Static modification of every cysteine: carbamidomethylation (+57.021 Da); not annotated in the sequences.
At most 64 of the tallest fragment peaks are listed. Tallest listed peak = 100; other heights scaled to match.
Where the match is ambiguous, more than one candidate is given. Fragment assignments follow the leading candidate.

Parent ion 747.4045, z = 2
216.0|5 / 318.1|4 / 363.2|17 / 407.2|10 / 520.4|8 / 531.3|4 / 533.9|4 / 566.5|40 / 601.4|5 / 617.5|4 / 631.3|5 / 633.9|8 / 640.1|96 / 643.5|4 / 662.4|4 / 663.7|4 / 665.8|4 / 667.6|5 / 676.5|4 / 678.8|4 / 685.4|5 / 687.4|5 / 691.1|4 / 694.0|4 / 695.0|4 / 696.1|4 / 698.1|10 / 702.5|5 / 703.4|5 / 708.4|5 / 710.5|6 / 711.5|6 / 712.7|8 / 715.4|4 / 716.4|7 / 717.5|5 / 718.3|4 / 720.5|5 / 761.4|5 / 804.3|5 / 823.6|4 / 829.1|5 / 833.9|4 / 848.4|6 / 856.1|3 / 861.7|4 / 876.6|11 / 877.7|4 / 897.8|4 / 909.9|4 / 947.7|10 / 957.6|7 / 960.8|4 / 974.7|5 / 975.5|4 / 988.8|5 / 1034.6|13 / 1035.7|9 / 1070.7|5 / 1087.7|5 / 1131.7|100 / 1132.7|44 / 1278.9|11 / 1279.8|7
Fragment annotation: 1131.7 = y10; 640.1 = y11^2; 1132.7 = y10 isotope; 566.5 = y10^2; 363.2 = b3; 1034.6 = y9; 1278.9 = y11; 876.6 = y7; 947.7 = y8; 407.2 = y3; 1035.7 = y9 isotope; 520.4 = y4; 716.4 = b7-NH3; 957.6 = b9-NH3; 1279.8 = y11 isotope; 216.0 = b2; 761.4 = y6; 1070.7 = b10-NH3; 601.4 = b6-NH3; 1087.7 = b10; 974.7 = b9; 877.7 = y7 isotope; 715.4 = b7-H2O
Candidates, best first:
1. TNFPSADQIIFLK - almost certain
Source protein: Uncharacterized protein (mhp385, Q600R9)
Taxon: Mesomycoplasma hyopneumoniae
Precursor neutral mass: 1492.794 Da
Termini: one end was not made by the enzyme
Residues the ladder does not order: T1-N2, Q8-I9, F11-K13

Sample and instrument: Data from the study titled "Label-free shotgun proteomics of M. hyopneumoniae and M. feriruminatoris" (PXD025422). The study's record names Mesomycoplasma hyopneumoniae 232 and Mycoplasma feriruminatoris. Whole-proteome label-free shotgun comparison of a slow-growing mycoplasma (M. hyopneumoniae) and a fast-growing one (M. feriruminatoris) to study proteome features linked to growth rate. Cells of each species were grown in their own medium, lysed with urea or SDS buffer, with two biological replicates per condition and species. The protein sample was treated with trypsin for digestion. These are CID spectra acquired on LTQ Orbitrap Velos. The fragment scans are low resolution (about ±0.5 m/z).